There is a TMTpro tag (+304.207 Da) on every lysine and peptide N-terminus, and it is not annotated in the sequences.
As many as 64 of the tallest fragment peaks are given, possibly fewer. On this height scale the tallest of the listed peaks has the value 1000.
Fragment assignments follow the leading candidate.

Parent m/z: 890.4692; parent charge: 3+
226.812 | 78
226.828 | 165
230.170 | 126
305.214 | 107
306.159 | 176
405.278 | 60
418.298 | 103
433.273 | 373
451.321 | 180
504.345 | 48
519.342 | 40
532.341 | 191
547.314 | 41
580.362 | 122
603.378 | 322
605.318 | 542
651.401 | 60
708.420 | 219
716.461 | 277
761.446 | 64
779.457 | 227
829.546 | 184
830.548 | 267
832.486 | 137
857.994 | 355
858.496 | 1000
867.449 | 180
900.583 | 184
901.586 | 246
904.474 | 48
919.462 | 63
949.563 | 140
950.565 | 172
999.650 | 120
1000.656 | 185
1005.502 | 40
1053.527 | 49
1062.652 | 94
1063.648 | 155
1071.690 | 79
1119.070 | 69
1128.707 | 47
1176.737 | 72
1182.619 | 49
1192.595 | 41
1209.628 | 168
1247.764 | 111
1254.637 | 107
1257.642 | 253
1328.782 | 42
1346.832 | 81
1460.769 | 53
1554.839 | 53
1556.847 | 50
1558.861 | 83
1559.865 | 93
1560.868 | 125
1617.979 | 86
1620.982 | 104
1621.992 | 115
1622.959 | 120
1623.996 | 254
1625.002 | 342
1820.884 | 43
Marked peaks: whole tag = 305.214; y2 = 306.159; a1 = 405.278; b1 = 433.273; b2 = 547.314; y9²⁺ = 605.318; b4 = 761.446; b5 = 832.486; y7 = 867.449; y15²⁺ = 919.462; y17²⁺ = 1005.502; y18-NH3²⁺ = 1053.527; y19²⁺ = 1119.070; b18²⁺ = 1182.619; y9-NH3 = 1192.595; y9 = 1209.628; b11 = 1460.769; y15-NH3 = 1820.884
Plausible peptides:
#1 QNLTAPATMIDWRPVVHEMR, probability 90%
Chemical formula: C111[13C]7H190N32[15N]2O32S2
Calculated monoisotopic mass: 2668.3902 Da
Mass error: -1.7 ppm
Share of listed intensity explained: 23%
Backbone bonds with an ion: 8 of 19
Neutral mass: 2668.386 Da
Order not shown by the fragments: P6-D11, W12-R13, P14-E18, M19-R20
Looks chimeric with: QVAILAVAGAEK [z=2] - y1 = 451.321; b2 = 532.341; y2 = 580.362; b3 = 603.378; y3 = 651.401; y4 = 708.420; b4 = 716.461; y5 = 779.457; b5 = 829.546; b6 = 900.583; y7 = 949.563; b7 = 999.650; y8 = 1062.652

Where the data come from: The proteins were cleaved with trypsin. Mass spectrometer used: Orbitrap Fusion Lumos.